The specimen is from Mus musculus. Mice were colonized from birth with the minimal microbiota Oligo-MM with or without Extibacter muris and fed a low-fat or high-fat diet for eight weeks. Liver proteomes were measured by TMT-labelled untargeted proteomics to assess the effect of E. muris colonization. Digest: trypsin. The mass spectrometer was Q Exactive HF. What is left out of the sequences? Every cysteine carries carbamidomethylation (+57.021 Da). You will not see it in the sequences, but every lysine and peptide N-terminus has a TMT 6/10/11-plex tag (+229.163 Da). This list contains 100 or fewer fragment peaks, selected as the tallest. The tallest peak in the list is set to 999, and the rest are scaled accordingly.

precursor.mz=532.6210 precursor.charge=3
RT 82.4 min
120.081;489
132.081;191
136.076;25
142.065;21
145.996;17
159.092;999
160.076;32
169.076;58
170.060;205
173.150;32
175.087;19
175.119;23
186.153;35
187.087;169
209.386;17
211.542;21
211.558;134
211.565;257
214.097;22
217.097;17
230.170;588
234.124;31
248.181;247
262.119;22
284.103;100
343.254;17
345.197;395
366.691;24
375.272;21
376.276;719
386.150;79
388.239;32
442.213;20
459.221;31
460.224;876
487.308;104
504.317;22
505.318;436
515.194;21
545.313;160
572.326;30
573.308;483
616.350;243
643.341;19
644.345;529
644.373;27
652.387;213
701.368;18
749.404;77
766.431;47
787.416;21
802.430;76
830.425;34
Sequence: N(+0.98)DIAWNFEK 0.99
Molecular formula: C68[13C]8H112N14[15N]2O21 | Intensity explained: 77% | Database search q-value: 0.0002 | Measured neutral mass: 1594.841 Da
Matched peaks: 376.28 y1, 505.32 y2, 652.39 y3, 766.43 y4, 345.20 b1, 460.22 b2, 573.31 b3, 644.35 b4, 830.43 b5, 487.31 y2-H2O, 749.40 y4-NH3, 442.21 b2-H2O, 545.31 a3, 616.35 a4, 802.43 a5, 234.12 internal NF-CO, 262.12 internal NF, 120.08 imm F, 159.09 imm W, 230.17 whole tag